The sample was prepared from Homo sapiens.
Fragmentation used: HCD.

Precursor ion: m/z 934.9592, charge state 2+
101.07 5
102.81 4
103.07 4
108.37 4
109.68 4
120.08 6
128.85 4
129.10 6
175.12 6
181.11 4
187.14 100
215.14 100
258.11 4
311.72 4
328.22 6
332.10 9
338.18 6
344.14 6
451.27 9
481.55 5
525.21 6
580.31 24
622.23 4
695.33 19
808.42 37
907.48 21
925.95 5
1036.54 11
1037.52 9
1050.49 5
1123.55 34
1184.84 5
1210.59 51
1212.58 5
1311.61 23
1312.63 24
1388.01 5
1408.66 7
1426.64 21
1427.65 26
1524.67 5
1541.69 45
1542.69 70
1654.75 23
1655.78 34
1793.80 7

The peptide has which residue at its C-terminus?
That is arginine (R).

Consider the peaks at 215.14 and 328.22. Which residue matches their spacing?
Subtraction gives 113.08, which matches the residue mass of leucine or isoleucine (L/I) (113.08).

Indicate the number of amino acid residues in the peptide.
16 residues in total.

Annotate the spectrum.
y1 +R at 175.12, y2 +Y at 338.18, y3 +L at 451.27, y4 +E at 580.31, y5 +D at 695.33, y6 +L at 808.42, y7 +V at 907.48, y8 +E at 1036.54, y9 +S at 1123.55, y10 +S at 1210.59, y12 +DT at 1426.64, y13 +D at 1541.69, b2 +TL at 215.14, b3 +I at 328.22, y12-18 at 1408.66, y13-17 at 1524.67, a2 at 187.14, parent-18^2 at 925.95, internal-DDT at 332.10, internal-IDD at 344.14, y12 13C at 1427.65, y13 13C at 1542.69

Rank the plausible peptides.
TLIDDTSSEVLDELYR [99%]

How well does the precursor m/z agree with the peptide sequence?
m/z (calc) = 934.9598; error = -0.7 ppm.

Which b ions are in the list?
b2 and b3.

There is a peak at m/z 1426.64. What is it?
The ion y12 gives the peak at m/z 1426.64; it corresponds to the last 12 residues (DTSSEVLDELYR), charge 1+.

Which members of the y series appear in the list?
y1, y2, y3, y4, y5, y6, y7, y8, y9, y10, y12 and y13.